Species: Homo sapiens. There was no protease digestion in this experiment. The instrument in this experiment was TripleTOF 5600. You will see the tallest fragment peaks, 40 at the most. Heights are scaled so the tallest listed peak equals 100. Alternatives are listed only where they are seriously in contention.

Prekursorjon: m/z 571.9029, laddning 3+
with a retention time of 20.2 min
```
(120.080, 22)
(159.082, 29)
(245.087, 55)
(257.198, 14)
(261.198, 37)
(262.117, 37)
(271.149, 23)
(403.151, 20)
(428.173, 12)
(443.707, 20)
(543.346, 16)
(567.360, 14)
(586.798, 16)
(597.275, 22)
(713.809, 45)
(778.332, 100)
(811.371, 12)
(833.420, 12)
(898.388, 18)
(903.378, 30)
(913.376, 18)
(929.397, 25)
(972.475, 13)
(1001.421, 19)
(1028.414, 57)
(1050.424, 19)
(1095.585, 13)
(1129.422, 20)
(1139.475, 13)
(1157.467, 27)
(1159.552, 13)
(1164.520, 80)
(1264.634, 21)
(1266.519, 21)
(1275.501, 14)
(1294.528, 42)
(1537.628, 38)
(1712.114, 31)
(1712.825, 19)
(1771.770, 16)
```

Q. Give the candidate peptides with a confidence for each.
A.
1. SAEDFYDCRVEHWG (confident, 99%)

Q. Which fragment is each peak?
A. 120.080 is imm(F); 159.082 is b2; 262.117 is y2; 403.151 is b4; 443.707 is y7^2; 713.809 is y11^2; 778.332 is y12^2; 1001.421 is y8; 1164.520 is y9; 1294.528 is y10-17; 1537.628 is y12-18